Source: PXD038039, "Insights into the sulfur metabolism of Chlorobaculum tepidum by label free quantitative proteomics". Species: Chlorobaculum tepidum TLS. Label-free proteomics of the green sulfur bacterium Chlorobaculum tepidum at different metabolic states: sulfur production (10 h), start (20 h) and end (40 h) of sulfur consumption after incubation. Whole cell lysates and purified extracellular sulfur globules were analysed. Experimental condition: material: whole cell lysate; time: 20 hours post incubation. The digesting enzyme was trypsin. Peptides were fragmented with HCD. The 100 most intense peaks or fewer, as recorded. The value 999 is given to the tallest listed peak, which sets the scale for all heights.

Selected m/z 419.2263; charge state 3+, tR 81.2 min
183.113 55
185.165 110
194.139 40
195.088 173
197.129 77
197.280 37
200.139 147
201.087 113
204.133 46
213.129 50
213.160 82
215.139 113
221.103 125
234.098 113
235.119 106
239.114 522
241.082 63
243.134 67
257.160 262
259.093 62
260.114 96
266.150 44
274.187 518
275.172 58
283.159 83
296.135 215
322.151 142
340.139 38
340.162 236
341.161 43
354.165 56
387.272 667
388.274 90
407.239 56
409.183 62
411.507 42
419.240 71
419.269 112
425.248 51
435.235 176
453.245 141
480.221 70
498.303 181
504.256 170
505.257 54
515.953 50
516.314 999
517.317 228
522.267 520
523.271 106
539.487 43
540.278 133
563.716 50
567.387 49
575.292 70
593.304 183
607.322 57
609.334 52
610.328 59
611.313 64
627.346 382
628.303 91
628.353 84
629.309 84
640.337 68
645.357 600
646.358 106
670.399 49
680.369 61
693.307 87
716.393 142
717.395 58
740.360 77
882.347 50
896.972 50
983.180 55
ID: HTTLSAEEIVR
Confidence in the match: confident, 99%
Mods: none; Calculated monoisotopic mass: 1254.6568 Da; Bond coverage: 8 of 10; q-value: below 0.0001; From protein: ATP-dependent protease subunit HslV (hslV, Q8KD62); Residues the ladder does not order: H1-T2, V10-R11
Labelled peaks: 185.165 -> int IV-CO, 194.139 -> y3^2, 197.129 -> int TL-H2O, 201.087 -> int AE, 213.160 -> int IV, 215.139 -> int TL, 221.103 -> b2-H2O, 239.114 -> b2, 241.082 -> int EE-H2O, 243.134 -> int EI, 257.160 -> y2-NH3, 259.093 -> int EE, 274.187 -> y2, 322.151 -> b3-H2O, 340.162 -> b3, 341.161 -> b3 13C, 387.272 -> y3, 388.274 -> y3 13C, 425.248 -> a4, 435.235 -> b4-H2O, 453.245 -> b4, 498.303 -> y4-H2O, 516.314 -> y4, 517.317 -> y4 13C, 522.267 -> b5-H2O, 523.271 -> b5-H2O 13C, 540.278 -> b5, 593.304 -> b6-H2O, 611.313 -> b6, 627.346 -> y5-H2O, 628.353 -> y5-H2O 13C, 645.357 -> y5, 646.358 -> y5 13C, 716.393 -> y6, 717.395 -> y6 13C, 740.360 -> b7